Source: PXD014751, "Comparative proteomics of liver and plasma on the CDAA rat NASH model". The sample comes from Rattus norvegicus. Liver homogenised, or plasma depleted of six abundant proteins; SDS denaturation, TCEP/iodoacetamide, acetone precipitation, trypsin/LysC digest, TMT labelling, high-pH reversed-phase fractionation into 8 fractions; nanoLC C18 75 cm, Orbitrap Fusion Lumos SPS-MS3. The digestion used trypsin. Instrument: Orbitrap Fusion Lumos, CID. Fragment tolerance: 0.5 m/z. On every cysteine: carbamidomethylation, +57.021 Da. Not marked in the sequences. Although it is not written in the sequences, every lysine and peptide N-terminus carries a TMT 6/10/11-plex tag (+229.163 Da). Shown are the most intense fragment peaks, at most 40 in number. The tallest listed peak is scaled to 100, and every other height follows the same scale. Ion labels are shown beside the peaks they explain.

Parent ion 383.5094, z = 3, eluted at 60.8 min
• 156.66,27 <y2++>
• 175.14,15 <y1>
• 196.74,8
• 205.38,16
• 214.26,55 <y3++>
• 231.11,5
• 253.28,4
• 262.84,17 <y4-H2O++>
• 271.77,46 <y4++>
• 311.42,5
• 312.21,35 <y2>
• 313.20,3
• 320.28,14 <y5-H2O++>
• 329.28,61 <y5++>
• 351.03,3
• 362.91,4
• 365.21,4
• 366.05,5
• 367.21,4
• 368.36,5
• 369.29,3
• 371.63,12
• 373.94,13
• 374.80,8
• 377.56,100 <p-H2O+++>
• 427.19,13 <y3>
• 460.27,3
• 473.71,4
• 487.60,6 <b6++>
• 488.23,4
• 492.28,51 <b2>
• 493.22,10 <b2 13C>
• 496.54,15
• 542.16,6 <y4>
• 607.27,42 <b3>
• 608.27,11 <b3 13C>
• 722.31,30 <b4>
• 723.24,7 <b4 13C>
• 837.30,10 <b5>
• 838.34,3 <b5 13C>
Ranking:
- FDDDDHR, confident
Modifications: only the fixed ones
Molecular formula: C45[13C]4H70N13[15N]O18
Matched intensity: 81%
Residues whose order the peaks leave open: F1-D2